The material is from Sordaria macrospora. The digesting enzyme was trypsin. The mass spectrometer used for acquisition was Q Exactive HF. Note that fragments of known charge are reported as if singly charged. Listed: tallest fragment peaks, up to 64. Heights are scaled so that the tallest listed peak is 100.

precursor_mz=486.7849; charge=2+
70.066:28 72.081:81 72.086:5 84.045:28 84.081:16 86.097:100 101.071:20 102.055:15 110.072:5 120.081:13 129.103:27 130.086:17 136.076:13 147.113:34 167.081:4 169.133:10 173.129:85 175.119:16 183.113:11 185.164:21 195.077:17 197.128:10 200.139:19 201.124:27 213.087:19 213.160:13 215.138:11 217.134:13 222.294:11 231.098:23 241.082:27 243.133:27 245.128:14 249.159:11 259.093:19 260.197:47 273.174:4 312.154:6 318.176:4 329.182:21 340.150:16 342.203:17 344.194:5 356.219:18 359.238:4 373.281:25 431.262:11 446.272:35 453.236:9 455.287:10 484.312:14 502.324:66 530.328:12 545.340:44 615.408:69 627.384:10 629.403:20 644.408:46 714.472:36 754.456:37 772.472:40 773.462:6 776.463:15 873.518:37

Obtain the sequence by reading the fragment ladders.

The precursor at m/z 486.7849 with charge 2+ has a neutral mass of 971.555 Da.

y ions in order from the C-terminus, measured from water plus a proton (19.018):
y1 147.113: +128.095 = K
y2 260.197: +113.084 = L/I
y3 373.281: +113.084 = L/I
y4 502.324: +129.043 = E
y5 615.408: +113.084 = L/I
y6 714.472: +99.064 = V
Whole peptide (MH+) minus the last y ion: 258.09 = maybe E + E

Combined: {258.09}VLELLK. These steps give only the mass of each gap. L = Leu or Ile.

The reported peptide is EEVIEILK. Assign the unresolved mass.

258.09 = EE (calculated 258.085)
Peptide mass: 971.554 Da (calculated).

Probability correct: 99%
Ions assigned: 72.081 (imm V) | 84.045 (imm E-H2O) | 84.081 (imm K-NH3) | 86.097 (imm L/I) | 102.055 (a1) | 129.103 (y1-H2O) | 130.086 (y1-NH3) | 147.113 (y1) | 185.164 (VI-CO internal) | 213.160 (VI internal) | 215.138 (IE-CO internal) | 231.098 (a2) | 241.082 (b2-H2O) | 243.133 (IE internal) | 259.093 (b2) | 260.197 (y2) | 340.150 (b3-H2O) | 342.203 (EVI internal) | 356.219 (IEI internal) | 373.281 (y3) | 453.236 (b4-H2O) | 455.287 (VIEI internal) | 484.312 (y4-H2O) | 502.324 (y4) | 615.408 (y5) | 714.472 (y6)